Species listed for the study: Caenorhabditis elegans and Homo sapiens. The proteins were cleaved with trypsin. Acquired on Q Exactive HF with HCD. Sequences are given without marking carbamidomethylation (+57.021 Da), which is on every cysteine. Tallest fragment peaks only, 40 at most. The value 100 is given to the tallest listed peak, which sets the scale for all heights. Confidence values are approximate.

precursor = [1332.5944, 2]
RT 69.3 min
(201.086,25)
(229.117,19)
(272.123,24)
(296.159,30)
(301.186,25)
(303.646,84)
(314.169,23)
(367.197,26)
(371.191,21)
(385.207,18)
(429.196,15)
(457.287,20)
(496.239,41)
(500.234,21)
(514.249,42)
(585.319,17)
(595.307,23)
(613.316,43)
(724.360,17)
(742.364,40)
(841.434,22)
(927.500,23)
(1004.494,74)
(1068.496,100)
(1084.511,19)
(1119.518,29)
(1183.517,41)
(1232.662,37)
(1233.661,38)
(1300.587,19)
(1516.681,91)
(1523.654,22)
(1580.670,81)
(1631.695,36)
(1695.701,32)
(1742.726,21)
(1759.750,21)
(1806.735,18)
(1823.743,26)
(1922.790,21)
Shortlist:
1. ELAAEVEVQDGPNEDGEM(ox)FMRPGK (fair, 65%)
2. ELAAEVEVQDGPNEDGEMFM(ox)RPGK (speculative, 35%)
The doubt is over which residue is modified.
Organism: Homo sapiens
Ion assignments, assuming the first:
(201.086,25) AE internal
(229.117,19) EV internal
(272.123,24) AAE internal
(296.159,30) b3-H2O
(301.186,25) y3
(303.646,84) n/a
(314.169,23) b3
(367.197,26) b4-H2O
(371.191,21) AAEV internal
(385.207,18) b4
(429.196,15) AEVE internal
(457.287,20) y4
(496.239,41) b5-H2O
(500.234,21) n/a
(514.249,42) b5
(585.319,17) a6
(595.307,23) b6-H2O
(613.316,43) b6
(724.360,17) n/a
(742.364,40) b7
(841.434,22) b8
(927.500,23) n/a
(1004.494,74) y9-CH4SO
(1068.496,100) y9
(1084.511,19) b10
(1119.518,29) y10-CH4SO
(1183.517,41) y10
(1232.662,37) n/a
(1233.661,38) n/a
(1300.587,19) prec-CH4SO^2
(1516.681,91) y14-CH4SO
(1523.654,22) y13
(1580.670,81) y14
(1631.695,36) y15-CH4SO
(1695.701,32) y15
(1742.726,21) n/a
(1759.750,21) n/a
(1806.735,18) y16-NH3
(1823.743,26) y16
(1922.790,21) n/a